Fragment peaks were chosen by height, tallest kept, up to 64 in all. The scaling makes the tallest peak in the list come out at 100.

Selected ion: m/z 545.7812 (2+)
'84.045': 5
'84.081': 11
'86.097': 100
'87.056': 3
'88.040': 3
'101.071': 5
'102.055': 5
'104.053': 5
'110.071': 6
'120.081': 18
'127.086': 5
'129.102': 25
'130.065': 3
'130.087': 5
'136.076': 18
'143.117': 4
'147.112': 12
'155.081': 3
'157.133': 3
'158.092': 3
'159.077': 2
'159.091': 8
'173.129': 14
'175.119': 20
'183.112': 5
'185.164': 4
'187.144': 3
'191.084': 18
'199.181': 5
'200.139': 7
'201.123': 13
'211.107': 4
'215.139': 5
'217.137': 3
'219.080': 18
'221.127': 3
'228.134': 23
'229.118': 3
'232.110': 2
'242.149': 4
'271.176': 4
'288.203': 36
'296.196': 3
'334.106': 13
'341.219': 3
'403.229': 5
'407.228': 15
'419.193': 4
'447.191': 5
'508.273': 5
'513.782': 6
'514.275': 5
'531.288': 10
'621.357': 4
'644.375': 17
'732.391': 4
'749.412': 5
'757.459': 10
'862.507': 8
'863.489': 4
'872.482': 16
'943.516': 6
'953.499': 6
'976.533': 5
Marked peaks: 175.119 is y1 +R; 288.203 is y2 +I; 403.229 is y3 +D; 531.288 is y4 +Q; 644.375 is y5 +L; 757.459 is y6 +I; 872.482 is y7 +D; 943.516 is y8 +A; 219.080 is b2 +M(+15.99)A; 334.106 is b3 +D; 447.191 is b4 +I; 158.092 is y1-NH3; 271.176 is y2-NH3; 155.081 is b2-CH4SO; 191.084 is a2; 419.193 is a4; 513.782 is parent-CH4SO++; 201.123 is DI-CO internal; 229.118 is DI internal; 242.149 is LQ internal; 84.045 is imm Q-NH3; 86.097 is imm L/I; 88.040 is imm D; 101.071 is imm Q; 104.053 is imm M
Candidate: M(+15.99)ADILQDIR (high, 99%)
Modified residues: oxidation on M1; Elemental formula: C45H79N13O16S; Theoretical neutral mass: 1089.5488 Da; Precursor error: -0.9 ppm; Matched intensity: 55%; Backbone bonds with an ion: 8 of 8; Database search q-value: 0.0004

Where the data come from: The peptides come from proteins digested with trypsin.